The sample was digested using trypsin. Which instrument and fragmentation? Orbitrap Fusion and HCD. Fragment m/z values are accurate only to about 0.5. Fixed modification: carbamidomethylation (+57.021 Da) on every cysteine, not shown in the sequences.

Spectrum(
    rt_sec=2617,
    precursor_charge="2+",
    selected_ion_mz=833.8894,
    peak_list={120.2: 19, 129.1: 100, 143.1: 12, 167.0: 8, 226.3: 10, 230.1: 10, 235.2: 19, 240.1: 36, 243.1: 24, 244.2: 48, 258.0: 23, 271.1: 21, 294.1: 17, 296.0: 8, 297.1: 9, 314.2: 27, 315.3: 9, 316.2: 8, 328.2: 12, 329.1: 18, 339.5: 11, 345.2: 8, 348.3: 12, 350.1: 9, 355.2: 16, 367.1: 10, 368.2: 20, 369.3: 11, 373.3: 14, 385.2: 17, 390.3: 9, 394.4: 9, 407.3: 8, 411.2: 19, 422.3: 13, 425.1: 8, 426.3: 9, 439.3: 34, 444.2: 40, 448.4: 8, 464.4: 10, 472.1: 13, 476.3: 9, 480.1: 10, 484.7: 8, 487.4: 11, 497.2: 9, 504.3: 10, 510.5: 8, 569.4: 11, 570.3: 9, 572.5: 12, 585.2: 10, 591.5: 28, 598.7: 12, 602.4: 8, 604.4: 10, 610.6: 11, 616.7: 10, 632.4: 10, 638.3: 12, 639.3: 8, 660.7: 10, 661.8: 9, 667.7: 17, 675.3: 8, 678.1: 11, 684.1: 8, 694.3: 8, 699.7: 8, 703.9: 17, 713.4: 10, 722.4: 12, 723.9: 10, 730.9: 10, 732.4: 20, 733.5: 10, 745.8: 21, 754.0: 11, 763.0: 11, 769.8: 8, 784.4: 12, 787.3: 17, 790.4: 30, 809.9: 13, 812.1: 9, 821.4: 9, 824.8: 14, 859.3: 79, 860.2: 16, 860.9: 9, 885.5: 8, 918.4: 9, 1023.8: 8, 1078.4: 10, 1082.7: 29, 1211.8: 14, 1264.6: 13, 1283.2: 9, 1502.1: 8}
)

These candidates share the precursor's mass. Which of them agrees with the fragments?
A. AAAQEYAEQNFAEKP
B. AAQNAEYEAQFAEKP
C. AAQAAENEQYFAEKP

B; AAQNAEYEAQFAEKP. A count of matched b and y ions gives 7 for A, 12 for B and 8 for C.

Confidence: almost certain
Peak assignments:
244.2 → y2 +KP
373.3 → y3 +E
444.2 → y4 +A
591.5 → y5 +F
790.4 → y7 +AQ
1082.7 → y9 +YE
1211.8 → y10 +E
763.0 → y13²⁺ +QNA
143.1 → b2 +AA
271.1 → b3 +Q
385.2 → b4 +N
585.2 → b6 +AE
426.3 → y4-H2O
1264.6 → y11-H2O
367.1 → b4-H2O
368.2 → b4-NH3
439.3 → b5-NH3
859.3 → b8-H2O
243.1 → a3
824.8 → p-H2O²⁺
120.2 → imm. F
860.2 → b8-H2O+i